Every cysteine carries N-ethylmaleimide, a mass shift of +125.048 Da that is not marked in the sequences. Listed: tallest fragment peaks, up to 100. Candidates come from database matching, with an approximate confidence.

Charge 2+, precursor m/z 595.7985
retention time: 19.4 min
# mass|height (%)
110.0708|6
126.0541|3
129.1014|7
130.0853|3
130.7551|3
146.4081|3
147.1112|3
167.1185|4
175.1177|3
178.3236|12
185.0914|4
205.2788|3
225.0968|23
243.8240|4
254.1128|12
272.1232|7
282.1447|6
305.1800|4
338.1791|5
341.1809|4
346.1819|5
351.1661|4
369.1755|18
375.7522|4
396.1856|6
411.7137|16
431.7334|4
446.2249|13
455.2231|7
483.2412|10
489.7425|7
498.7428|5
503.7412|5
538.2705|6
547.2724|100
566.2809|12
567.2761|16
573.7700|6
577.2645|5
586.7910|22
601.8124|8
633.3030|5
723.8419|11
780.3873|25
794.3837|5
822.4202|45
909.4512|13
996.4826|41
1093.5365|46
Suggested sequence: PPSSPEIHGNR (confidence 0.99)
Elemental formula: C50H79N17O17
Theoretical neutral mass: 1189.5840 Da
Precursor error: -1.3 ppm
Share of listed intensity explained: 68%
Bonds covered: 7 of 10
Marked peaks: y1 at 175.1177 | y3 at 346.1819 | y4 at 483.2412 | y7 at 822.4202 | y7(2+) at 411.7137 | y8 at 909.4512 | y9 at 996.4826 | y9(2+) at 498.7428 | y10 at 1093.5365 | y10(2+) at 547.2724 | b3 at 282.1447 | b4 at 369.1755 | y8-18(2+) at 446.2249 | y9-18(2+) at 489.7425 | y10-18(2+) at 538.2705 | b4-18 at 351.1661 | b6-18 at 577.2645 | a2 at 167.1185 | a4 at 341.1809 | precursor-18(2+) at 586.7910 | int PS at 185.0914 | int PSS-18 at 254.1128 | int PSS at 272.1232 | imm. H at 110.0708

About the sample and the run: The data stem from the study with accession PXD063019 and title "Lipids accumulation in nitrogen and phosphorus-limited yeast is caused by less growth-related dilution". The study covers Yarrowia lipolytica and Rhodotorula toruloides. Recorded for this sample: strain: IFO0880; material: cells; method: label-free data-dependent acquisition, Orbitrap Fusion Lumos. The digest was prepared with trypsin. The experiment used HCD for fragmentation.